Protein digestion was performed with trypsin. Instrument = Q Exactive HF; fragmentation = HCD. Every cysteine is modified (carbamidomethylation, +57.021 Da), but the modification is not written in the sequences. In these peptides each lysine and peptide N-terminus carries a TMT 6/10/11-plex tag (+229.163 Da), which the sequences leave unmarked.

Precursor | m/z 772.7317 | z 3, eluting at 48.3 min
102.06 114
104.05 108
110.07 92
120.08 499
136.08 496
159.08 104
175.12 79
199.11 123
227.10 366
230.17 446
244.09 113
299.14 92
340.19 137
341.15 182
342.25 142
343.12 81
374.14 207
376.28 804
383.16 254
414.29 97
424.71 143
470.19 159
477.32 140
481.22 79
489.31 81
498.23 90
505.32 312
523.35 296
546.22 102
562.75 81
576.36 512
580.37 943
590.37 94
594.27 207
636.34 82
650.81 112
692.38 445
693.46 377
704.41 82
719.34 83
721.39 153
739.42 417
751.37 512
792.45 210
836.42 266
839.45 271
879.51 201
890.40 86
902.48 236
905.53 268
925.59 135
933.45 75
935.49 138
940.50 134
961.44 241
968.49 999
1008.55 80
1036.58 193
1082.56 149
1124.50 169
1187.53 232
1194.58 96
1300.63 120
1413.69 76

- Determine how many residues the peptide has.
  The peptide has 16 residues.

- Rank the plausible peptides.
  ALYDFEPENEGELGFK
Reliability: 99%

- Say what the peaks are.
  b6 968.49
y3 580.37
y1 376.28
Imm-F 120.08
Imm-Y 136.08
cleaved tag 230.17
b4 692.38
y2 523.35
b5 839.45
y6 879.51
int. PEN 341.15
int. EPEN 470.19
a6 940.50
Imm-E 102.06
b2 414.29
b8 1194.58
y7 1008.55
Further peaks fit a co-eluting peptide: FMQDPM[Oxidation]EIFVDDETK (3+, m/z 773.72): y2 477.32, b3 636.34, y4 721.39, b4 751.37, y5 836.42, y6 935.49, y7 1082.56, b7 1124.50